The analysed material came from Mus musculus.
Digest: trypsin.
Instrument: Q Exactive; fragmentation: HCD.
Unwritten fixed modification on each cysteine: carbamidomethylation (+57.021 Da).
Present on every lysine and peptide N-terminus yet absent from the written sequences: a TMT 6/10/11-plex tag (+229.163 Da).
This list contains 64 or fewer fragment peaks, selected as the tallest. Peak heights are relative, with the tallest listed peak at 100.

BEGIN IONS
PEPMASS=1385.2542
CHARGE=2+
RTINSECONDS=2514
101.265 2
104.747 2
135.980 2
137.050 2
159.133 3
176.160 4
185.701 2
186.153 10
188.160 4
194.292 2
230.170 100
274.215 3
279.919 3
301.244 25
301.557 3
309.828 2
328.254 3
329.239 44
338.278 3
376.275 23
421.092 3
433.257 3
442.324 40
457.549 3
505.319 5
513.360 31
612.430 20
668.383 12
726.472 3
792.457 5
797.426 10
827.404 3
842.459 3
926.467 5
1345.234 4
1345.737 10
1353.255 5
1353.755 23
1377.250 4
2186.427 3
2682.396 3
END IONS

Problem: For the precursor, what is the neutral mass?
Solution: 2768.494 Da; that is (m/z − 1.00728) times 2.

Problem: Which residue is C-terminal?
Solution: That is lysine (K).

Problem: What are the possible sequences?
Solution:
- VLAVNQENEKLM(+15.99)EEYEK [99%]

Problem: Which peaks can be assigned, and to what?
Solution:
* 376.275 = y1 +K
* 505.319 = y2 +E
* 668.383 = y3 +Y
* 797.426 = y4 +E
* 926.467 = y5 +E
* 329.239 = b1 +V
* 442.324 = b2 +L
* 513.360 = b3 +A
* 612.430 = b4 +V
* 726.472 = b5 +N
* 792.457 = b10(2+)
* 301.244 = a1
* 1353.255 = prec-CH4SO(2+)
* 230.170 = tag ion

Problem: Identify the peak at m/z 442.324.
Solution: m/z: 442.324 | Ion: b2 | Description: the first 2 residues (VL), charge 1+

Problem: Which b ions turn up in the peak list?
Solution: b1, b2, b3, b4, b5 and b10.